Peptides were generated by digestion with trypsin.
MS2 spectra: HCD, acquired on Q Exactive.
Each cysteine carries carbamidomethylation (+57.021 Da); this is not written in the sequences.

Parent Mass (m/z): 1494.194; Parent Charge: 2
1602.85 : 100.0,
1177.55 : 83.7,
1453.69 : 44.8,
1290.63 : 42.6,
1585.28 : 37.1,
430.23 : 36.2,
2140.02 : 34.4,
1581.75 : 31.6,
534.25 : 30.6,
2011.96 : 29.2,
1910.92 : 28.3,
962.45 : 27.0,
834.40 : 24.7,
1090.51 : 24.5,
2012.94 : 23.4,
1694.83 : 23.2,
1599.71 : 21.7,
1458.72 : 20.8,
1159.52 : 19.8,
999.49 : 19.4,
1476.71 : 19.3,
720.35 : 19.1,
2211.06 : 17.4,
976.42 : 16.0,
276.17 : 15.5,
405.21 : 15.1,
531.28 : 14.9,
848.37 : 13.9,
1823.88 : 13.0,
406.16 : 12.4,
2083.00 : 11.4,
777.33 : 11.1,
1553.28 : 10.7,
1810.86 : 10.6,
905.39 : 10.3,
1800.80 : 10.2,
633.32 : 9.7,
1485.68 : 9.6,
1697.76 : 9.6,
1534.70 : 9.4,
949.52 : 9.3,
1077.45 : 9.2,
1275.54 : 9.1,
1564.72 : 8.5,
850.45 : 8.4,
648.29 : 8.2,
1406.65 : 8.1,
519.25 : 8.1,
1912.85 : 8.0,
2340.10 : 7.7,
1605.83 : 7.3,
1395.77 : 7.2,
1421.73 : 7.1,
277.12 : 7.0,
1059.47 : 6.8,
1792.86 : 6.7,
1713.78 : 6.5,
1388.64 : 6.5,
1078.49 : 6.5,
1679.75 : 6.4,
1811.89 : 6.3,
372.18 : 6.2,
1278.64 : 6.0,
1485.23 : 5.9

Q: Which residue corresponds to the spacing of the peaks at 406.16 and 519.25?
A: The gap is 113.09, which matches leucine or isoleucine (L/I), residue mass 113.08.

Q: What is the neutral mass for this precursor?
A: By the relation M = (m/z − 1.00728) × 2, M is 2986.373 Da.

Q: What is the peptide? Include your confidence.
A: FEELEEAGATSELQYLSQQNSVEETR
Assignment confidence: confident

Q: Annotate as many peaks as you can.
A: 276.17 -> y2, 405.21 -> y3, 534.25 -> y4, 633.32 -> y5, 720.35 -> y6, 834.40 -> y7, 962.45 -> y8, 1090.51 -> y9, 1177.55 -> y10, 1290.63 -> y11, 1453.69 -> y12, 1581.75 -> y13, 1694.83 -> y14, 1823.88 -> y15, 1910.92 -> y16, 2011.96 -> y17, 2083.00 -> y18, 2140.02 -> y19, 2211.06 -> y20, 2340.10 -> y21, 277.12 -> b2, 406.16 -> b3, 519.25 -> b4, 648.29 -> b5, 777.33 -> b6, 848.37 -> b7, 905.39 -> b8, 976.42 -> b9, 1406.65 -> b13, 1534.70 -> b14, 1697.76 -> b15, 1810.86 -> b16, 1564.72 -> y13-NH3, 1059.47 -> b10-H2O, 1275.54 -> b12-H2O, 1679.75 -> b15-H2O, 1485.68 -> prec-NH3(2+), 372.18 -> internal EEL